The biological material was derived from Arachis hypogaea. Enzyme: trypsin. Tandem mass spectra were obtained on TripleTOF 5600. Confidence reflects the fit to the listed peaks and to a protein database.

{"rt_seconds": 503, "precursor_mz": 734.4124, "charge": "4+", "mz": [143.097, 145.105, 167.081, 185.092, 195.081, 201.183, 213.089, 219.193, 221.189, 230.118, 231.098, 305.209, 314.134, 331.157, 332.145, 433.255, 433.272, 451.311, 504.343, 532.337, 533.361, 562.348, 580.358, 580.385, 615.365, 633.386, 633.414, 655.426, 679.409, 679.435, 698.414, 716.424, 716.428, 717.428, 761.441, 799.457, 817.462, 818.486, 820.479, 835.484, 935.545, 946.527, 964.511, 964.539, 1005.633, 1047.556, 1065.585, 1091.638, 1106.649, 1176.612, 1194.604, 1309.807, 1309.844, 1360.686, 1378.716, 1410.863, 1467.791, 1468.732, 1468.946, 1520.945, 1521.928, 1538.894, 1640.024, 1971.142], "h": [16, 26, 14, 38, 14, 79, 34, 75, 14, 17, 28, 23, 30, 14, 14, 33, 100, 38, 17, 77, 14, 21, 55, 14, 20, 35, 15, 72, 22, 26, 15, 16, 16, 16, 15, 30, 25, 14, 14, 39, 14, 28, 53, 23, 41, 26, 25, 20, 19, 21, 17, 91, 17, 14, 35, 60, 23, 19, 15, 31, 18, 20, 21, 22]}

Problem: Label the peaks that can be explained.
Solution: 231.098: internal TE | 314.134: internal TTE-H2O | 332.145: internal TTE | 433.272: b1 | 451.311: y1 | 504.343: a2 | 532.337: b2 | 562.348: y2-H2O | 580.358: y2 | 615.365: b3-H2O | 633.386: b3 | 655.426: y6(2+) | 679.435: y3 | 716.424: b4-H2O | 817.462: b5-H2O | 820.479: y9(2+) | 835.484: b5 | 935.545: y11(2+) | 946.527: b6-H2O | 964.511: b6 | 1047.556: b7-H2O | 1065.585: b7 | 1176.612: b8-H2O | 1194.604: b8 | 1309.844: y6 | 1378.716: b10-H2O | 1410.863: y7 | 1520.945: y8-H2O | 1521.928: y8-NH3 | 1971.142: y12

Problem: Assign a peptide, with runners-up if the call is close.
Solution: (+304.21)-QVTTTETETTQTPTK(+304.21)VEK(+304.21) - 0.99

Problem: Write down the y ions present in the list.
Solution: y1, y2, y3, y6, y7, y9, y11 and y12.

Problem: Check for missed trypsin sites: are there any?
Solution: 1: after K15.